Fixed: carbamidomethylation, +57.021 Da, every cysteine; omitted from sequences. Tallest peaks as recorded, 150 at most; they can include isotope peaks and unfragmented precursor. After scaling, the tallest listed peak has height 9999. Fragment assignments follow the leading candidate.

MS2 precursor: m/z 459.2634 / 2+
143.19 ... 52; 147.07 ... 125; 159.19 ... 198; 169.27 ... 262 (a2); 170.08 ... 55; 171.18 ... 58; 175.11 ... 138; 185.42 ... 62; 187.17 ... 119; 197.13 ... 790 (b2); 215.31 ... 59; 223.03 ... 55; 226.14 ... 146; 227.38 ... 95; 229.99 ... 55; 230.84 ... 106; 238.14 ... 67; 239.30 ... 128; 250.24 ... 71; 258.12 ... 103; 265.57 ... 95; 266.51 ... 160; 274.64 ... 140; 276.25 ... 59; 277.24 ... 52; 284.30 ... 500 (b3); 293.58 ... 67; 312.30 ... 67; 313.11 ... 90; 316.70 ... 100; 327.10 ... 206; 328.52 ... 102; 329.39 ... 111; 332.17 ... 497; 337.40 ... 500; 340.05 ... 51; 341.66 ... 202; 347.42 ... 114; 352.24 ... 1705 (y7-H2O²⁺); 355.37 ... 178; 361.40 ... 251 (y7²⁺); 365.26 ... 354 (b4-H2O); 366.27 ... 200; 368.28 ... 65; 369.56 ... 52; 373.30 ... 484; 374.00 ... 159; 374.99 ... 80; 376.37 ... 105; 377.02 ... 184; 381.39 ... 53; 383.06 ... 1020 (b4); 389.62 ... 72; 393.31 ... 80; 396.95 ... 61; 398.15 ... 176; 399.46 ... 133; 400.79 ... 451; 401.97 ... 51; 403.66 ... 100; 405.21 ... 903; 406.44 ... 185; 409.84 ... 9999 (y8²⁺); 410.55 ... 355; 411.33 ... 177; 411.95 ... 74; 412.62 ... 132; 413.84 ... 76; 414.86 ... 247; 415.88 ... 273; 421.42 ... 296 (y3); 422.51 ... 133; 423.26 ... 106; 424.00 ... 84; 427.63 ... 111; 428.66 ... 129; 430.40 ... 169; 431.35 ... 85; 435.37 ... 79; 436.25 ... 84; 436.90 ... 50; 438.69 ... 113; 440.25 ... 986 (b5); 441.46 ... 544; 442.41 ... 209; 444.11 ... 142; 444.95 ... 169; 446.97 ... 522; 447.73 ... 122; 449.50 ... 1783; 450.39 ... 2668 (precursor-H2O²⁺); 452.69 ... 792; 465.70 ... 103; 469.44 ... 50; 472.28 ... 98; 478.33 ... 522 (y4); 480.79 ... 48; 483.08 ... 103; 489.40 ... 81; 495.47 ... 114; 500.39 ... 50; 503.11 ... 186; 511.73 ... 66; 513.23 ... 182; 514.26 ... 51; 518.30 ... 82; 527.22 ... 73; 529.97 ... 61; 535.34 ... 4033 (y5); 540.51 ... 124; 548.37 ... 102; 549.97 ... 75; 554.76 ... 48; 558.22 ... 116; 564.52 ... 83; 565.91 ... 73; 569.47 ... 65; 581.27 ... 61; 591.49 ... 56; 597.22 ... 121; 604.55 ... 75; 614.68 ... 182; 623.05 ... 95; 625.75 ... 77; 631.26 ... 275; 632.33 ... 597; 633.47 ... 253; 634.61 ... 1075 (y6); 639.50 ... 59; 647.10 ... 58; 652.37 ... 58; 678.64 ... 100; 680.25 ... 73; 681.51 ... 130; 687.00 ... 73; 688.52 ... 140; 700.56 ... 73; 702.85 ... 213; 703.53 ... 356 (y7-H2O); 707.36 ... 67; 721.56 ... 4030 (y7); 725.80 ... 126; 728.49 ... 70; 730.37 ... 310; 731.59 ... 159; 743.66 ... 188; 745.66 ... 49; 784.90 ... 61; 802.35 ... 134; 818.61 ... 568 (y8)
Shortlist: {"VPSVGGFVR": "99%"}
Mods: none | Elemental formula: C42H68N12O11 | Theoretical neutral mass: 916.5131 Da | Precursor error: -0.9 ppm | Matched intensity: 59% | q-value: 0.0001 | Precursor neutral mass: 916.512 Da | Residues whose order the peaks leave open: F7-R9

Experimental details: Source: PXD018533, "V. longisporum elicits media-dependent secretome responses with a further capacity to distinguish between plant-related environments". The sample was obtained from Verticillium longisporum. Experimental condition: strain: Vl43; material: culture supernatant (exoproteome); medium: simulated xylem medium; time: 4 days in test medium after 4 days pre-culture. Digestion of the proteins employed trypsin. Note that the data were acquired on LTQ Orbitrap Velos with CID fragmentation. Fragment tolerance: 0.5 m/z.